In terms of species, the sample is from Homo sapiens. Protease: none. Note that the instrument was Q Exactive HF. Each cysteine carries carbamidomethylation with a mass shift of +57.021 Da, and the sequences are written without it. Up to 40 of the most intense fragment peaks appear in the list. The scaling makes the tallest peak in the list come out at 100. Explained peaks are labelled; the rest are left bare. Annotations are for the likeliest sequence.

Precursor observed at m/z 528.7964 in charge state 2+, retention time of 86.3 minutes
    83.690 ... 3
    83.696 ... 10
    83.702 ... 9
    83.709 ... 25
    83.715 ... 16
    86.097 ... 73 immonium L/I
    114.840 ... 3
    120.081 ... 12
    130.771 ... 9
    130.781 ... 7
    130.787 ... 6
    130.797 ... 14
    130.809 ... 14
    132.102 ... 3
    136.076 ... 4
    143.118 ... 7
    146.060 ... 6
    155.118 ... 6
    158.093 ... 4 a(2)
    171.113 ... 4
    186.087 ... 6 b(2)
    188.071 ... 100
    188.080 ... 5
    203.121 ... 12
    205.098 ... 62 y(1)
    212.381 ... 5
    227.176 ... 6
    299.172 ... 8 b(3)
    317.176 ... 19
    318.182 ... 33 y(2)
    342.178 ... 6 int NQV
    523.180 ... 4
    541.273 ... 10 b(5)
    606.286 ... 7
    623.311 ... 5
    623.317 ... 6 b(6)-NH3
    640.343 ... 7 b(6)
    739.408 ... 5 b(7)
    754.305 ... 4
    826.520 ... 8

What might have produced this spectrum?
1. NALNQVVLW - 99%

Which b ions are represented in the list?
b2, b3, b5, b6 and b7.

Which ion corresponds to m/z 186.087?
At m/z 186.087 the ion is b(2), which denotes the first 2 residues (NA), charge 1+.

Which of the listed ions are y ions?
y1 and y2.